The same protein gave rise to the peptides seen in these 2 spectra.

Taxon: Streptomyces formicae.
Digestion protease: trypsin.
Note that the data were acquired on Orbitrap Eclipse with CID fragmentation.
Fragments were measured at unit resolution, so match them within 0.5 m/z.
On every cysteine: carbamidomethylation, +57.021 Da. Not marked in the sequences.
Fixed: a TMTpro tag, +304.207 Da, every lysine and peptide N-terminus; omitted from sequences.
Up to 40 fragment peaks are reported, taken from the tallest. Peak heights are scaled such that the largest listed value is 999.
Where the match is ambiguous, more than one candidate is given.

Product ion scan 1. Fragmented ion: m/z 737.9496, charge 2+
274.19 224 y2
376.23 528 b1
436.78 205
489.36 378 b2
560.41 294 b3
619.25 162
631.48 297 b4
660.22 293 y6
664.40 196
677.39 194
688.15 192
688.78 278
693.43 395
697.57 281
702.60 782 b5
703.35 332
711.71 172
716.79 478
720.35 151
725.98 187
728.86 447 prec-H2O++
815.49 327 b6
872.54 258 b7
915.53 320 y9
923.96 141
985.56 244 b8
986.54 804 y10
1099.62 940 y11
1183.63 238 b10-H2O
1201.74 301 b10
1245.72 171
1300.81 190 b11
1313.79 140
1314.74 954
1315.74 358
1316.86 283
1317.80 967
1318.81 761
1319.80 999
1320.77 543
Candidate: AIAAALGLSEVR
Chance of being right: 99%

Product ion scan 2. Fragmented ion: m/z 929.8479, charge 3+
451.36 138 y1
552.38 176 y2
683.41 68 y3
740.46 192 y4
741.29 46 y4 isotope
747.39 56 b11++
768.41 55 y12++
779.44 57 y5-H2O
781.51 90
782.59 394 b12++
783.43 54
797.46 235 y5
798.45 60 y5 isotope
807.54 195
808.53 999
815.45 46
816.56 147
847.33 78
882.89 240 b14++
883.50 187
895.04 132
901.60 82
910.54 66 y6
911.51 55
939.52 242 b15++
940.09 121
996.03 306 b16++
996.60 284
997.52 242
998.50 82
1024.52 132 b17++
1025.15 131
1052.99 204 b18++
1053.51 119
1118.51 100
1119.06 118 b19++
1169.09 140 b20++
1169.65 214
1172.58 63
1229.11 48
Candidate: MAFETLPSAQLAEALIGGMTK
Chance of being right: 99%

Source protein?
Arginine deiminase (arcA, A0A291QI64).

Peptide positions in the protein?
MAFETLPSAQLAEALIGGMTK (104-124), AIAAALGLSEVR (319-330).

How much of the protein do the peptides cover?
That is 33 of 410 residues, so 8%.